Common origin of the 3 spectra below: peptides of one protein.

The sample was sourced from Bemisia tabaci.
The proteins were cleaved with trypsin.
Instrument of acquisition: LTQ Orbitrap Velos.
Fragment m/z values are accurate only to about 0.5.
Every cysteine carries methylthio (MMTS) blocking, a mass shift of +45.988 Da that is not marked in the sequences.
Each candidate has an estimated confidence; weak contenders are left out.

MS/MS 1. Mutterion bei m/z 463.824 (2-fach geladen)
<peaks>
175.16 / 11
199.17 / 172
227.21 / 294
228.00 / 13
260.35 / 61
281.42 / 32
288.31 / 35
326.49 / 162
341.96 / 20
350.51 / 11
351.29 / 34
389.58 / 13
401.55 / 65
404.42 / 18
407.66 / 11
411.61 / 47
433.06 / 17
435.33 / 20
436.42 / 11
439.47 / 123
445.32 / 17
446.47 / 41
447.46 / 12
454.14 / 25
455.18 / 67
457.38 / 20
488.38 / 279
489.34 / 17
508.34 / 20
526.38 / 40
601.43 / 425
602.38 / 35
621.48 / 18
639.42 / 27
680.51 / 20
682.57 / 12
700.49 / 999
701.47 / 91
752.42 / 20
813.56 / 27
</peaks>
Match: LLVLSIIR
Confidence in the match: 0.99
Peak labels: y_1 at 175.16 | a_2 at 199.17 | b_2 at 227.21 | y_2 at 288.31 | b_4 at 439.47 | y_4 at 488.38 | y_4 isotope at 489.34 | b_5 at 526.38 | y_5 at 601.43 | y_5 isotope at 602.38 | b_6 at 639.42 | y_6 at 700.49 | y_6 isotope at 701.47 | b_7 at 752.42 | y_7 at 813.56

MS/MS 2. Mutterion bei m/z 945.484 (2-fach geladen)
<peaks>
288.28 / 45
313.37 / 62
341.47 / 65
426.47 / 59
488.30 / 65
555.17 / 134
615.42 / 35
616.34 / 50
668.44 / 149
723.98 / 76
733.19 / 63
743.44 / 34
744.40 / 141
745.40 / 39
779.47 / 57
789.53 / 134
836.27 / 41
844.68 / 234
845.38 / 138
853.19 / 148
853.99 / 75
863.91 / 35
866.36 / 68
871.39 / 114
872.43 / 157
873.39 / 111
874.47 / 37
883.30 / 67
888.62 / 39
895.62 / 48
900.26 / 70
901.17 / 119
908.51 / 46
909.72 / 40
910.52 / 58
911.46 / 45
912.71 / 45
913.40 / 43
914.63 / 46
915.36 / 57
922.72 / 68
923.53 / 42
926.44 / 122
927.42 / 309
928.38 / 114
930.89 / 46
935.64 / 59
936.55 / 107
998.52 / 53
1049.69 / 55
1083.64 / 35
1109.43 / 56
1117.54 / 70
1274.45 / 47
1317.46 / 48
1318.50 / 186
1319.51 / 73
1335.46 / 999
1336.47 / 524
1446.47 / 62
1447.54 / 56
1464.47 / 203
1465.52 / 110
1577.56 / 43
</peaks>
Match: AIQIEPENESYKNNLK
Confidence in the match: 0.99
Peak labels: y_4 at 488.30 | b_5 at 555.17 | y_5 at 616.34 | y_11(2+) at 668.44 | y_6 at 779.47 | y_13(2+) at 789.53 | y_14(2+) at 853.19 | y_7 at 866.36 | b_15(2+) at 872.43 | parent-H2O(2+) at 936.55 | y_9 at 1109.43 | b_11 at 1274.45 | y_11-H2O at 1317.46 | y_11-NH3 at 1318.50 | y_11-NH3 isotope at 1319.51 | y_11 at 1335.46 | y_11 isotope at 1336.47 | y_12-H2O at 1446.47 | y_12 at 1464.47 | y_12 isotope at 1465.52 | y_13 at 1577.56

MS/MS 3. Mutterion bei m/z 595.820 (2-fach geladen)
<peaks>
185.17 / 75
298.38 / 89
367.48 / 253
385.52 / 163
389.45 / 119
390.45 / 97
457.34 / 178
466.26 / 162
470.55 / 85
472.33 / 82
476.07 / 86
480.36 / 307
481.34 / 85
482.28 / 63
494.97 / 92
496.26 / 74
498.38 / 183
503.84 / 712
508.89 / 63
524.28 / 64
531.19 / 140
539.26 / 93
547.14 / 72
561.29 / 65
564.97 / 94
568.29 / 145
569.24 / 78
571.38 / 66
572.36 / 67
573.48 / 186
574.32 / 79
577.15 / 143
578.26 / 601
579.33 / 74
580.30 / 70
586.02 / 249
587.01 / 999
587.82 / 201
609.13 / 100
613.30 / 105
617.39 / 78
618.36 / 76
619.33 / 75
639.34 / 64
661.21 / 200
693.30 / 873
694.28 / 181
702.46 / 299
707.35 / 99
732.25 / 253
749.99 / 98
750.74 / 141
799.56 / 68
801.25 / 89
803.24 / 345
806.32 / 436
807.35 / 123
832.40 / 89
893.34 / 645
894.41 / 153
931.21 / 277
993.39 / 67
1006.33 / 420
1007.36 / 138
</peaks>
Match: IALSIDPNYGK
Confidence in the match: 0.90
Peak labels: b_2 at 185.17 | b_3 at 298.38 | b_5-H2O at 480.36 | b_5 at 498.38 | y_9(2+) at 503.84 | y_10(2+) at 539.26 | y_5-NH3 at 561.29 | y_5 at 578.26 | y_5 isotope at 579.33 | parent-H2O(2+) at 587.01 | b_6 at 613.30 | y_6 at 693.30 | y_6 isotope at 694.28 | y_7 at 806.32 | y_8 at 893.34 | y_8 isotope at 894.41 | y_9 at 1006.33 | y_9 isotope at 1007.36

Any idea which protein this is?
SGTA homodimerisation domain-containing protein (BEMITA_LOCUS4629, A0A9P0A878).

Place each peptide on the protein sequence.
LLVLSIIR (68-75), IALSIDPNYGK (208-218), AIQIEPENESYKNNLK (243-258).

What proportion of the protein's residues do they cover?
Covered residues: 35/374 (9%).